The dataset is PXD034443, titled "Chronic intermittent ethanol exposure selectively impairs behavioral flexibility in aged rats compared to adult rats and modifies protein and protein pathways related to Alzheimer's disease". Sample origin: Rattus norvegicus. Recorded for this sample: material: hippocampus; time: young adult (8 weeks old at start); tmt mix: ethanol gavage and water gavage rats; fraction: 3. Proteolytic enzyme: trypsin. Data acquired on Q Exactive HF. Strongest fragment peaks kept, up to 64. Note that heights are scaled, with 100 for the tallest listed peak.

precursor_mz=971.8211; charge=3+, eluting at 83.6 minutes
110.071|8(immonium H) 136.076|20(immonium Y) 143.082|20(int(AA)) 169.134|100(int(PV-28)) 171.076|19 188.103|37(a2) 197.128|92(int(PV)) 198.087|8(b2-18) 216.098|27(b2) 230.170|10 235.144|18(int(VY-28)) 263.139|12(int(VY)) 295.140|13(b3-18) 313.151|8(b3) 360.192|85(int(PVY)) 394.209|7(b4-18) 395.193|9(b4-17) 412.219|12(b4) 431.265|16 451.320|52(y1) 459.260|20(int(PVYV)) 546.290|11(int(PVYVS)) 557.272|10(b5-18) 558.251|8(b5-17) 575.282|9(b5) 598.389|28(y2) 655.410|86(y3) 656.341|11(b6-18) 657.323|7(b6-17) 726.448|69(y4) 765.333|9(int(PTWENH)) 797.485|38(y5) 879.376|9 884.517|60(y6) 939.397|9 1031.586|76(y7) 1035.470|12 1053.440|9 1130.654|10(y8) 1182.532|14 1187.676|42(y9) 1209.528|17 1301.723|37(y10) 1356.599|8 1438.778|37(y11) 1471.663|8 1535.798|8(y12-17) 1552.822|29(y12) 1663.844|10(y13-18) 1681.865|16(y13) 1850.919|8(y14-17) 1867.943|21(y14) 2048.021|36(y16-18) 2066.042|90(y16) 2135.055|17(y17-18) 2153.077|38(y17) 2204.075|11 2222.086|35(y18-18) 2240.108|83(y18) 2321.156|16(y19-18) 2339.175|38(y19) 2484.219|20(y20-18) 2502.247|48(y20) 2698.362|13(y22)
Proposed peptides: {"NTPVYVSSPTWENHNGVFSAAGFK[+304.2071]": "very high, 99%"}
Mods: a TMTpro tag on K24; Molecular formula: C127[13C]7H194N32[15N]2O39; Calculated mass: 2912.4418 Da; Precursor error: -0.1 ppm; Bonds covered: 21 of 23; Protein match: Aspartate aminotransferase, cytoplasmic (Got1, P13221); Protein's organism: Rattus norvegicus; Neutral mass: 2912.441 Da; Stretches of unproven order: N1-T2, P9-T10